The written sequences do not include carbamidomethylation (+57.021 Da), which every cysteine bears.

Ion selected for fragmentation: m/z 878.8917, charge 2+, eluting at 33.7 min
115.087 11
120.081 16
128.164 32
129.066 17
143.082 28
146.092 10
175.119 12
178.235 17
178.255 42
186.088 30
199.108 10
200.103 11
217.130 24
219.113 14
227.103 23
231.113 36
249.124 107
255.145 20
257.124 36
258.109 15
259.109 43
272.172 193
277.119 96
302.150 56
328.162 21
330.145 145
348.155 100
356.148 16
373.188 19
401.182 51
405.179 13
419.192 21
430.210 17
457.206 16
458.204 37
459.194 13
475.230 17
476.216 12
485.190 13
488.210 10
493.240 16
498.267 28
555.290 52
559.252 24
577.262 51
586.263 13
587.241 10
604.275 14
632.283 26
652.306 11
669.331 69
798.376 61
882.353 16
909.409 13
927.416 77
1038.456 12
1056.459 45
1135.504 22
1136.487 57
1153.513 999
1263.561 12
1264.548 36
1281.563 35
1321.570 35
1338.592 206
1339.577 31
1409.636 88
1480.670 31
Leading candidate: EFAAGQPEEENGPEPR
Confidence: 99%
PTMs: none | Monoisotopic mass: 1755.7700 Da | Mass error: -0.7 ppm | Precursor neutral mass: 1755.769 Da | Stretches of unproven order: E1-F2, P13-E14
Assigned peaks: [(175.119, "y1"), (272.172, "y2"), (498.267, "y4"), (555.290, "y5"), (669.331, "y6"), (798.376, "y7"), (927.416, "y8"), (1056.459, "y9"), (1153.513, "y10"), (577.262, "y10²⁺"), (1281.563, "y11"), (1338.592, "y12"), (1409.636, "y13"), (1480.670, "y14"), (277.119, "b2"), (348.155, "b3"), (419.192, "b4"), (476.216, "b5"), (604.275, "b6"), (255.145, "y2-NH3"), (652.306, "y6-NH3"), (909.409, "y8-H2O"), (1038.456, "y9-H2O"), (1135.504, "y10-H2O"), (1136.487, "y10-NH3"), (1263.561, "y11-H2O"), (1264.548, "y11-NH3"), (632.283, "y11-H2O²⁺"), (1321.570, "y12-NH3"), (259.109, "b2-H2O"), (330.145, "b3-H2O"), (401.182, "b4-H2O"), (458.204, "b5-H2O"), (586.263, "b6-H2O"), (587.241, "b6-NH3"), (249.124, "a2"), (115.087, "int(AA-CO)"), (129.066, "int(AG)"), (143.082, "int(AA)"), (186.088, "int(GQ)"), (199.108, "int(PE-CO)"), (200.103, "int(AAG)"), (219.113, "int(FA)"), (227.103, "int(PE)"), (257.124, "int(AGQ)"), (328.162, "int(AAGQ)"), (356.148, "int(PEE)"), (485.190, "int(PEEE)"), (120.081, "F immonium")]

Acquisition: Organism of origin: Moorella thermoacetica ATCC 39073. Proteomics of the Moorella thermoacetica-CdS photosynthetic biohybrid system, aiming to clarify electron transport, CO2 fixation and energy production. Conditions of this sample: strain: ATCC 39073. Cleavage enzyme: trypsin. Data were collected with HCD fragmentation on Orbitrap Fusion Lumos.